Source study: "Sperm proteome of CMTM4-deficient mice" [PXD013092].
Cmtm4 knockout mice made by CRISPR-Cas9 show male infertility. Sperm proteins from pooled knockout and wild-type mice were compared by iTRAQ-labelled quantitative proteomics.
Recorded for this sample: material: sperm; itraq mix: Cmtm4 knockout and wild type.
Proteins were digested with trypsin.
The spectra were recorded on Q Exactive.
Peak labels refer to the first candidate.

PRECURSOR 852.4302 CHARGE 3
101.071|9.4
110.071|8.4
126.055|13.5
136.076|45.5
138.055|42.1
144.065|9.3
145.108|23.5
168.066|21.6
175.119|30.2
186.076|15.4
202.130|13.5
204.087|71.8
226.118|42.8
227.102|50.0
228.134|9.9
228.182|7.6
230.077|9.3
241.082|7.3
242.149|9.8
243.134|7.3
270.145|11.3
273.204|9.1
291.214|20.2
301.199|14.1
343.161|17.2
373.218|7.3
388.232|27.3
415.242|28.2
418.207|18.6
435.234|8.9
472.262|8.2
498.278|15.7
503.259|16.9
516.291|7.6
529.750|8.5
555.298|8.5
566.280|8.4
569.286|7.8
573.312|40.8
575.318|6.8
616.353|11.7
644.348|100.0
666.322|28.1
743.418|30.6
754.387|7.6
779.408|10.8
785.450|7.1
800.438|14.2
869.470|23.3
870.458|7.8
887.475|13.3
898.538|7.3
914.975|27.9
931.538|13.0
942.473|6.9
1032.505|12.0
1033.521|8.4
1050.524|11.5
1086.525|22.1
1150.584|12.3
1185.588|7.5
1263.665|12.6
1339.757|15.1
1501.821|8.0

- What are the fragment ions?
  644.348 b6; 227.102 y2-NH3; 136.076 immonium Y; 226.118 y2-H2O; 573.312 b5; 743.418 b7; 415.242 b3; 666.322 int. YDK(itraq4)D; 914.975 b15++; 388.232 int. DK(itraq4); 145.108 tag ion; 869.470 b9-H2O; 503.259 int. DK(itraq4)D; 498.278 b4-H2O; 800.438 b8; 301.199 b2; 202.130 b1; 887.475 b9; 616.353 a6; 1050.524 b10; 228.134 int. VQ; 101.071 immonium Q; 273.204 a2; 555.298 b5-H2O; 516.291 b4

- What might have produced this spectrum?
  (itraq4)-GVNTGAVGSYIYDK(itraq4)DPEGTVQP
Chance of being right: 99%

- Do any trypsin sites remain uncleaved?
  1, on the C-terminal side of K14.